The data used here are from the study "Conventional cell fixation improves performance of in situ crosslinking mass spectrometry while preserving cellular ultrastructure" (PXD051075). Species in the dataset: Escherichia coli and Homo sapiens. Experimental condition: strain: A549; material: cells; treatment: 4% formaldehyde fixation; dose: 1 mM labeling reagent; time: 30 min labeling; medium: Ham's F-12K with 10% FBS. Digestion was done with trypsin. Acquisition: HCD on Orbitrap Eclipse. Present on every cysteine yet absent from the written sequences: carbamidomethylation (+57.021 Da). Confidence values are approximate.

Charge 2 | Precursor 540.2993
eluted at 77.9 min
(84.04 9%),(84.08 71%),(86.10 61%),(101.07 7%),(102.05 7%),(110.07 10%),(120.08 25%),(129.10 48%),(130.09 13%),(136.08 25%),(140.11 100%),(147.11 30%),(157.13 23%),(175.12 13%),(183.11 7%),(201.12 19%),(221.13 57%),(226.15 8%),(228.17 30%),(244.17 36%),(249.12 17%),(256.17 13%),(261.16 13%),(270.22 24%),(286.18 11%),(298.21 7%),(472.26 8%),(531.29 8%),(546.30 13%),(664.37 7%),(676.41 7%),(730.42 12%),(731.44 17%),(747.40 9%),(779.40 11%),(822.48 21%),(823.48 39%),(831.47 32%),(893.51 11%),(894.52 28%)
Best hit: TFTK[+56.0262]WVNK 90%
Mods: propionylation on K4
Elemental formula: C52H78N12O13
Calculated monoisotopic mass: 1078.5811 Da
Error: +2.7 ppm
Intensity explained: 38%
Cleavages seen: 5 of 7
Observed mass: 1078.584 Da
Explained peaks:
(84.04 9%) none,(84.08 71%) imm(K-NH3),(86.10 61%) none,(101.07 7%) none,(102.05 7%) none,(110.07 10%) none,(120.08 25%) imm(F),(129.10 48%) y1-H2O,(130.09 13%) y1-NH3,(136.08 25%) none,(140.11 100%) none,(147.11 30%) y1,(157.13 23%) none,(175.12 13%) none,(183.11 7%) none,(201.12 19%) none,(221.13 57%) a2,(226.15 8%) none,(228.17 30%) none,(244.17 36%) none,(249.12 17%) b2,(256.17 13%) none,(261.16 13%) y2,(270.22 24%) none,(286.18 11%) none,(298.21 7%) none,(472.26 8%) TK[+56.0262]W internal,(531.29 8%) precursor-H2O^2,(546.30 13%) y4,(664.37 7%) none,(676.41 7%) none,(730.42 12%) y5,(731.44 17%) none,(747.40 9%) none,(779.40 11%) none,(822.48 21%) none,(823.48 39%) none,(831.47 32%) y6,(893.51 11%) none,(894.52 28%) none